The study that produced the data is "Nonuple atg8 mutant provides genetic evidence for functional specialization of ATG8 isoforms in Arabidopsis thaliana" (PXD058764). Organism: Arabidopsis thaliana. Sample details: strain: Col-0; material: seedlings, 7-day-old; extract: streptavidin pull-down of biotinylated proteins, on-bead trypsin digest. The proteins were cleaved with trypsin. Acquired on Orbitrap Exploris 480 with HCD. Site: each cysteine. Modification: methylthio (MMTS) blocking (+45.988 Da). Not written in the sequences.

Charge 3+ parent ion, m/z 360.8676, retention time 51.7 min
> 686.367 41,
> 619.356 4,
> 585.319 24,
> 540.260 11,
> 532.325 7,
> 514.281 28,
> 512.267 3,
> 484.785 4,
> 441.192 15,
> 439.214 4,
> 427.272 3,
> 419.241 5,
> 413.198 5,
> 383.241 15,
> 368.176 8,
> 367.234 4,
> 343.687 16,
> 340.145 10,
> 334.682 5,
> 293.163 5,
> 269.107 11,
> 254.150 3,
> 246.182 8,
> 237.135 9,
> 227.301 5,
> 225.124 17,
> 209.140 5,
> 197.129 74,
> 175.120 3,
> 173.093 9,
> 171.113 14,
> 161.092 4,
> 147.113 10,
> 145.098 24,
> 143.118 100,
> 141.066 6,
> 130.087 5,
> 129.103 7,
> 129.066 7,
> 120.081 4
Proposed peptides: {"[Glu->pyro-Glu]-ELGITAMHVK": "fair, 65%", "another sequence or form": "speculative, 35%"}
Annotation: {"y1": 147.113, "y2": 246.182, "y3": 383.241, "y4": 514.281, "y5": 585.319, "y5(2+)": 293.163, "y6": 686.367, "y6(2+)": 343.687, "b2": 225.124, "y1-18": 129.103, "y1-17": 130.087, "y6-18(2+)": 334.682, "a2": 197.129, "a3": 254.150, "int LG-28": 143.118, "int TA-28": 145.098, "int LG": 171.113, "int TA": 173.093, "int HV-28": 209.140, "int HV": 237.135, "int MH": 269.107, "int AMH": 340.145, "int MHV": 368.176, "int AMHV": 439.214, "int TAMH": 441.192}